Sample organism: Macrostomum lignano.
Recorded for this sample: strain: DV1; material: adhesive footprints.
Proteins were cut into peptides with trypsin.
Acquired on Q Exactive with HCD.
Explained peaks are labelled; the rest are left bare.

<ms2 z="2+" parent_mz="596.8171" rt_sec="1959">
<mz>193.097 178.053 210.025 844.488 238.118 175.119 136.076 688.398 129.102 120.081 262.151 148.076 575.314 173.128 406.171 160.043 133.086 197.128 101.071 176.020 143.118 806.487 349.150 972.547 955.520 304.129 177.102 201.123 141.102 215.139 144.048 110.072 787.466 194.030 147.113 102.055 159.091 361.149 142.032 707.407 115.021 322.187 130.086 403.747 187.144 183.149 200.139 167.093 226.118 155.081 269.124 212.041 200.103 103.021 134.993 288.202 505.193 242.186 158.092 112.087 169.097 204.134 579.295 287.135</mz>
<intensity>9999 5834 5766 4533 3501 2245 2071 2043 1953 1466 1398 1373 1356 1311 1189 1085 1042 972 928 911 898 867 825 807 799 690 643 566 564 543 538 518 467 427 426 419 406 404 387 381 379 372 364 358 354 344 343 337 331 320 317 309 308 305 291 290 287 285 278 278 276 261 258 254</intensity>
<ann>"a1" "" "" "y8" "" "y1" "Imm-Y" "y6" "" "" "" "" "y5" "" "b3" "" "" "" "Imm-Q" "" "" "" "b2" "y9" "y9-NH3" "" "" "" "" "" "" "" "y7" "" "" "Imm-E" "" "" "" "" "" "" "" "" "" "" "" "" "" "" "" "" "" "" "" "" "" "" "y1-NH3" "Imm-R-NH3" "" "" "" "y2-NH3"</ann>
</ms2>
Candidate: [Carbamidomethyl]-YQGVIGTLER 0.90
PTMs: carbamidomethylation on the N-terminus; Mass error: -4.3 ppm; Matched intensity: 41%; Backbone bonds with an ion: 6 of 9; Neutral mass: 1191.620 Da; Stretches of unproven order: G6-E9